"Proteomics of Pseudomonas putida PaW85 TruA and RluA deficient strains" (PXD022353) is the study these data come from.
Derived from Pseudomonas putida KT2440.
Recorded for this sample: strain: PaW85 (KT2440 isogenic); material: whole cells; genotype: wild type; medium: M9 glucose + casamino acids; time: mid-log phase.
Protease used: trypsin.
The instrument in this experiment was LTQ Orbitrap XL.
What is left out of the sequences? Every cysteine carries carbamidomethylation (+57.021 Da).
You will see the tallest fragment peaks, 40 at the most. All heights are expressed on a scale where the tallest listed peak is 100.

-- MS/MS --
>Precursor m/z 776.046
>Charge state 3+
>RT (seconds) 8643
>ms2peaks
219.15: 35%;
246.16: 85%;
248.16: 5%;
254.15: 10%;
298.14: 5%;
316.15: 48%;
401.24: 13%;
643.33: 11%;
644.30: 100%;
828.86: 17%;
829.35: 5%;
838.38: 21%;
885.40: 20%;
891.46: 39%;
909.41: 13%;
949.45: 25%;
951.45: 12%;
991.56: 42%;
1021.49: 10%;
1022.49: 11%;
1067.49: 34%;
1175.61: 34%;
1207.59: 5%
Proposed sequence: LSDIKLSANWMSAAGHPGEDAR (about even, 45%); ISDIKLSANWMSAAGHPGEDAR (about even, 45%)
Leucine and isoleucine cannot be told apart here.
Precursor neutral mass: 2325.116 Da
Annotated peaks for the leading candidate: 246.16 (y2), 298.14 (b3-H2O), 316.15 (b3), 644.30 (y6), 828.86 (y16++), 838.38 (y8), 885.40 (y17++), 909.41 (y9), 949.45 (y18++), 1067.49 (y11)